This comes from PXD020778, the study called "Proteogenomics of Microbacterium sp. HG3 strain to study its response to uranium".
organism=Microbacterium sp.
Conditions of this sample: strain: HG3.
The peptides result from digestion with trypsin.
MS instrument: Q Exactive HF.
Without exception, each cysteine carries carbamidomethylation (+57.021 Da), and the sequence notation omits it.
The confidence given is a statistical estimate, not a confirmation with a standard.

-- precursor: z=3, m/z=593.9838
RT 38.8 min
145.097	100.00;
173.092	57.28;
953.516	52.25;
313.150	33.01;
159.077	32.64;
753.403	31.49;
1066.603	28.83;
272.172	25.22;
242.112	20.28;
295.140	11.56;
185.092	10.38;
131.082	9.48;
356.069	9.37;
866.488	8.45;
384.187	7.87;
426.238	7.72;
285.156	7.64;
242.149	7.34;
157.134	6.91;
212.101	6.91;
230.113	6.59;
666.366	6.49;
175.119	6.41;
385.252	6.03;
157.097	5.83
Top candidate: TASAAPSQLSLSSGHLPR
Estimated probability: 0.99
Chemical formula: C75H126N24O26; Theoretical neutral mass: 1778.9275 Da; Error: +1.2 ppm; Backbone bonds with an ion: 9 of 17; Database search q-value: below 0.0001; Source protein: Phosphate transport system permease protein PstA (pstA, A0AAD3X5M2); Protein positions: 11-28
Fragment matches:
145.097	100.00 "a2";
173.092	57.28 "b2";
953.516	52.25 "y9";
313.150	33.01 "b4-H2O";
159.077	32.64 "int. AS";
753.403	31.49 "y7";
1066.603	28.83 "y10";
272.172	25.22 "y2";
242.112	20.28 "b3-H2O";
295.140	11.56 "?";
185.092	10.38 "int. PS";
131.082	9.48 "int. AS-CO";
356.069	9.37 "?";
866.488	8.45 "y8";
384.187	7.87 "b5-H2O";
426.238	7.72 "int. PSQL";
285.156	7.64 "?";
242.149	7.34 "int. QL";
157.134	6.91 "?";
212.101	6.91 "int. ASA-H2O";
230.113	6.59 "int. ASA";
666.366	6.49 "y6";
175.119	6.41 "y1";
385.252	6.03 "y3";
157.097	5.83 "int. PS-CO"